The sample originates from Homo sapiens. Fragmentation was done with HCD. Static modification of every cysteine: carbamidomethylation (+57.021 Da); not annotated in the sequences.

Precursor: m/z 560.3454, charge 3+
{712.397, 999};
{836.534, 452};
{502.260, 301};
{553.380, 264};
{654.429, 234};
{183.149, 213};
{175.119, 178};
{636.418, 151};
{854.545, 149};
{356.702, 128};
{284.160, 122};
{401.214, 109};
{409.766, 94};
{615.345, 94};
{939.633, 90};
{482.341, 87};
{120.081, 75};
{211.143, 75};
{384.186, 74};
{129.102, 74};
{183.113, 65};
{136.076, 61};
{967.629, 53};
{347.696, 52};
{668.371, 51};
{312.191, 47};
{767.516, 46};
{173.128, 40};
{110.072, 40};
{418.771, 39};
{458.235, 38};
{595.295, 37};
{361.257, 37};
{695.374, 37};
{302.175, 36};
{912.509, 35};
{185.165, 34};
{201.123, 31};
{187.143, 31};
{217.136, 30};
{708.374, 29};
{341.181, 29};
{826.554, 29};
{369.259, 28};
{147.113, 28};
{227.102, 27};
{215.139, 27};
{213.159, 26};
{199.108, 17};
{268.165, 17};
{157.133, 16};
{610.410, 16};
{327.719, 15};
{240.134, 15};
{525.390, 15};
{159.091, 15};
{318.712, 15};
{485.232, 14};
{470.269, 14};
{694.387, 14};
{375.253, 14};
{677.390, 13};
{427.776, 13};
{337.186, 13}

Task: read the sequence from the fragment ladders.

A neutral mass of 1678.014 Da follows from the precursor at m/z 560.3454 with charge 3+.

The y ions, taken from the C-terminus, build up from water plus a proton (19.018):
y1 175.119: +156.101 = R
y3 401.214: +226.095 = tentatively E + P, order unknown
y4 502.260: +101.046 = T
y5 615.345: +113.085 = L/I
y6 712.397: +97.052 = P
y8 912.509: +200.112 = tentatively L/I + S, or T + V, order unknown
Subtracting the last y ion from MH+: 766.51 = a stretch of undetermined residues

From the N-terminus, the b series, with one proton (1.007) as its origin:
b(n) 369.259: +368.252 = a stretch of undetermined residues
b(n) 482.341: +113.082 = L/I
b(n) 553.380: +71.039 = A
b(n) 654.429: +101.049 = T
b(n) 767.516: +113.087 = L/I
b(n) 854.545: +87.029 = S
b(n) 967.629: +113.084 = L/I

The steps fix <gap 368.252>LATLSLPLT<gap 226.095>R, where a mass stands for residues that they leave open. L = Leu or Ile.

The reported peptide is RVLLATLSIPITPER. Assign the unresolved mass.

RVL accounts for the 368.252 gap (calc. 368.254).
PE accounts for the 226.095 gap (calc. 226.095).
Peptide mass: 1678.014 Da (calculated).

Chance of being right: 0.99
Assignments: {"b2-NH3++": 120.08, "int(LS-CO)": 173.13, "y1": 175.12, "int(LS-H2O)": 183.11, "int(IP-CO)": 183.15, "int(VL-CO)": 185.17, "int(TL-CO)": 187.14, "int(TP)": 199.11, "int(LS)": 201.12, "int(IP)": 211.14, "int(VL)": 213.16, "int(TL)": 215.14, "int(PE)": 227.10, "int(PIT)": 312.19, "b6-H2O++": 318.71, "b6++": 327.72, "y6-H2O++": 347.70, "y6++": 356.70, "b3": 369.26, "b7-H2O++": 375.25, "y3-NH3": 384.19, "y3": 401.21, "b8-H2O++": 418.77, "b8++": 427.78, "b4": 482.34, "y4-NH3": 485.23, "y4": 502.26, "a5": 525.39, "b5": 553.38, "y5": 615.35, "b6-H2O": 636.42, "b6": 654.43, "y6-H2O": 694.39, "y6-NH3": 695.37, "y6": 712.40, "b7": 767.52, "a8": 826.55, "b8-H2O": 836.53, "b8": 854.55, "y8": 912.51, "a9": 939.63, "b9": 967.63}